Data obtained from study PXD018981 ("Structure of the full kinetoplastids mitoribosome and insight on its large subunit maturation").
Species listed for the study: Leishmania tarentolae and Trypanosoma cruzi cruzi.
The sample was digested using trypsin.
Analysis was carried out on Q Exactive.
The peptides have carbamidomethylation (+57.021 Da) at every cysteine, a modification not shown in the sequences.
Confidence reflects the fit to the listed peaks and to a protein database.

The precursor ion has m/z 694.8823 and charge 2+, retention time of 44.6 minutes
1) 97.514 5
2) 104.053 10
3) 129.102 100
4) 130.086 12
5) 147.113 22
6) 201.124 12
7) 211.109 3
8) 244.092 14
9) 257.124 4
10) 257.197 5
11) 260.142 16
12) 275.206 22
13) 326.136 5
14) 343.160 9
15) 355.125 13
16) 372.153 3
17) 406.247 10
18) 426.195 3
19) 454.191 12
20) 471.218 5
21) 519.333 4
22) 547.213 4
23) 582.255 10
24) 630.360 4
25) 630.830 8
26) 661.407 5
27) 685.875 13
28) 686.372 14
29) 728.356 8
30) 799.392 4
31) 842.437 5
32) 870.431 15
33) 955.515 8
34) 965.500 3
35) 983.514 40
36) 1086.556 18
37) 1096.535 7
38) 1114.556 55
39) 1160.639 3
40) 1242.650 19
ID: EVVERDAALMKK
Confidence: 99%
Next best: none close
PTMs: none; Mass error: +0.5 ppm; Explained intensity: 82%; Bonds covered: 8 of 11; Measured neutral mass: 1387.750 Da; Order taken from the database: V3-D6
Labelled peaks: y(1)-18 at 129.102; b(10) at 1114.556; b(9) at 983.514; y(2) at 275.206; y(1) at 147.113; b(11) at 1242.650; a(10) at 1086.556; int MK at 260.142; b(8) at 870.431; precursor-17^2 at 686.372; precursor-18^2 at 685.875; a(2) at 201.124; y(1)-17 at 130.086; y(3) at 406.247; imm. M at 104.053; a(9) at 955.515; b(6) at 728.356; b(10)-18 at 1096.535; a(8) at 842.437; y(6) at 661.407; y(2)-18 at 257.197; y(11)^2 at 630.360; y(4) at 519.333; b(7) at 799.392; b(9)-18 at 965.500; b(2)-18 at 211.109; y(10) at 1160.639